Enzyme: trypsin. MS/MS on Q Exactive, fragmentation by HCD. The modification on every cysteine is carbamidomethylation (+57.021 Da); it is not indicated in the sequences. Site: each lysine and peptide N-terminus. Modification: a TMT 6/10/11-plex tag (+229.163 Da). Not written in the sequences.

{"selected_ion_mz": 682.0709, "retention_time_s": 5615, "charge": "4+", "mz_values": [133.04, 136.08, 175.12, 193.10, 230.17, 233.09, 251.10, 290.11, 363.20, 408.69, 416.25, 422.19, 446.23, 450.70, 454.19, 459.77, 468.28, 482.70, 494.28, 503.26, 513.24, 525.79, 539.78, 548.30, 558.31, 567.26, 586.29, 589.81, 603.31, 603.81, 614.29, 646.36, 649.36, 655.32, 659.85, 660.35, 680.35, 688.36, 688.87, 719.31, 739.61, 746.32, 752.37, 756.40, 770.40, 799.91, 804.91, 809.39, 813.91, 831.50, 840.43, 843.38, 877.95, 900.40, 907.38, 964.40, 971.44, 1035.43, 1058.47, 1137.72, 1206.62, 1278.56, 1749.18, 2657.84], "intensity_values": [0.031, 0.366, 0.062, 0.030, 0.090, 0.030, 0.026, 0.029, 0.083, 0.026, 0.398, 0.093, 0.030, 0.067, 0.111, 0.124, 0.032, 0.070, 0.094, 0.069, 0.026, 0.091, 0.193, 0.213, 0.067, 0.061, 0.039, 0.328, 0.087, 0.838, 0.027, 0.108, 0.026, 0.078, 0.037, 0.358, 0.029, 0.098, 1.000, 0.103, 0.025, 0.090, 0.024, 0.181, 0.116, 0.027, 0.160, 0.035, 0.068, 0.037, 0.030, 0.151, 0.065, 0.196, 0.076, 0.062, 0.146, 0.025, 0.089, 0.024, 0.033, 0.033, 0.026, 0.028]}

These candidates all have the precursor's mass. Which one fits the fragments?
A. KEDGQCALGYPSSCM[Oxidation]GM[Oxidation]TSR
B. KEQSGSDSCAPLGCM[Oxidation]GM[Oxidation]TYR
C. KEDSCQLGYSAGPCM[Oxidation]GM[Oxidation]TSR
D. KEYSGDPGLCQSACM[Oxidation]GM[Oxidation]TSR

C, namely KEDSCQLGYSAGPCM[Oxidation]GM[Oxidation]TSR. Compare the matched b and y ions: 5 for A, 1 for B, 14 for C and 3 for D.

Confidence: 0.90
Annotated peaks: b_8++ = 688.87, b_6++ = 603.81, b_3++ = 416.25, Imm-Y = 136.08, b_7++ = 660.35, b_5++ = 539.78, b_10-H2O++ = 804.91, b_4++ = 459.77, b_9++ = 770.40, cleaved tag = 230.17, y_3+ = 363.20, y_8-CH4SO+ = 907.38, y_5-CH4SO+ = 503.26, b_10++ = 813.91, b_12++ = 877.95, y_9-CH4SO+ = 964.40, y_1+ = 175.12, y_5+ = 567.26, b_3+ = 831.50, b_6+ = 1206.62, Imm-C(cam) = 133.04, y_4-CH4SO+ = 446.23, b_11-H2O++ = 840.43, YS-H2O internal = 233.09, b_8-NH3++ = 680.35, YS internal = 251.10, y_10-CH4SO+ = 1035.43